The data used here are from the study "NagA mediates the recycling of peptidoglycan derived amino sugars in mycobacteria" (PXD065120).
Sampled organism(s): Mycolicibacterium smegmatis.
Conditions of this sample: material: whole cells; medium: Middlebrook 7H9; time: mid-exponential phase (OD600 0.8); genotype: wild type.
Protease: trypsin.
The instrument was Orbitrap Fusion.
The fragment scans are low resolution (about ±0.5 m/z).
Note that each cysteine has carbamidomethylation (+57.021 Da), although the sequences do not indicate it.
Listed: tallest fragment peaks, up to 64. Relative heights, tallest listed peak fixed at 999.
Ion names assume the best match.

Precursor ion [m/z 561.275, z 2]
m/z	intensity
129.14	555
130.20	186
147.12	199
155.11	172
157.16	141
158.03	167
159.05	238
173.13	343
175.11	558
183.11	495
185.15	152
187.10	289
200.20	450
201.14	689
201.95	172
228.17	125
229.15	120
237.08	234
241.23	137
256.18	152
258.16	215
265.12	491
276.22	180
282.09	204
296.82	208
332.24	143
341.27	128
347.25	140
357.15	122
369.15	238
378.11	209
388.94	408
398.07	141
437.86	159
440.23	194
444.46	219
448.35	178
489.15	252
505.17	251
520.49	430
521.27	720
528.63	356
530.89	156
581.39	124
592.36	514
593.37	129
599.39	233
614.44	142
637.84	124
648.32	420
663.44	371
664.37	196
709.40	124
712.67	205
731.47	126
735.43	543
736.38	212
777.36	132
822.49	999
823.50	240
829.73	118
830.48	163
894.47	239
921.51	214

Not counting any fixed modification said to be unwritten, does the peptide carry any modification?
No, nothing to report.

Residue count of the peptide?
11 residues in total.

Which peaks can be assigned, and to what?
y1	175.11
y3	347.25
y4	448.35
y6	648.32
y7	735.43
y8	822.49
y9	921.51
b2	201.14
y1-18	157.16
b2-18	183.11
b3-18	282.09
b4-18	369.15
a2	173.13
y7 isotope	736.38
y8 isotope	823.50

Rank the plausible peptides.
EAVSSSLTGDR
Reliability: firm, 99%

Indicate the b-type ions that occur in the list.
b2.

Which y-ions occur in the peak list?
y1, y3, y4, y6, y7, y8 and y9.

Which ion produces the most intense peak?
m/z 822.49 corresponds to y8, i.e. the last 8 residues (SSSLTGDR), charge 1+.

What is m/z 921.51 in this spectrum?
The signal at m/z 921.51 corresponds to y9, namely the last 9 residues (VSSSLTGDR), charge 1+.